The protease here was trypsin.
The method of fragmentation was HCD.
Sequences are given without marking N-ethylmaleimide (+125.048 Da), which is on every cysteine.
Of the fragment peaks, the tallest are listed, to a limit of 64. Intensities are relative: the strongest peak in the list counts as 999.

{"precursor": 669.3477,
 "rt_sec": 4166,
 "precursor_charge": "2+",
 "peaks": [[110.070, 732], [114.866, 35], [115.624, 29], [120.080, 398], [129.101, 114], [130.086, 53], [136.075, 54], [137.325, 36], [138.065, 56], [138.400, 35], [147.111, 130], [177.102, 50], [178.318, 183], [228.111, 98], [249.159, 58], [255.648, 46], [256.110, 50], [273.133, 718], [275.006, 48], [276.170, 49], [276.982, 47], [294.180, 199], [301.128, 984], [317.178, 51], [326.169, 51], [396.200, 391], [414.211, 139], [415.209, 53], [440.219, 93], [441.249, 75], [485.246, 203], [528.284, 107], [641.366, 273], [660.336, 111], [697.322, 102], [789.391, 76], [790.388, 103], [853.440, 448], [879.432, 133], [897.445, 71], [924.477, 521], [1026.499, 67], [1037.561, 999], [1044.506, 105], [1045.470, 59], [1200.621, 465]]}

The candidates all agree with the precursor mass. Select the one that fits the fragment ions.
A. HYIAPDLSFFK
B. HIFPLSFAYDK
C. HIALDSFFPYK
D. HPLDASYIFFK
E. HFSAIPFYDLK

A, namely HYIAPDLSFFK. Matched b and y ions stand at 15 for A, 2 for B, 2 for C, 6 for D and 2 for E.

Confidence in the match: 0.99
Explained peaks: 110.070 H immonium, 120.080 F immonium, 129.101 y1-H2O, 130.086 y1-NH3, 136.075 Y immonium, 147.111 y1, 273.133 a2, 276.170 y2-H2O, 294.180 y2, 301.128 b2, 326.169 internal PDL, 396.200 b3-H2O, 414.211 b3, 440.219 b8-H2O(2+), 441.249 y3, 485.246 b4, 528.284 y4, 641.366 y5, 660.336 parent-H2O(2+), 697.322 b6, 853.440 y7, 879.432 b8-H2O, 897.445 b8, 924.477 y8, 1026.499 b9-H2O, 1037.561 y9, 1044.506 b9, 1200.621 y10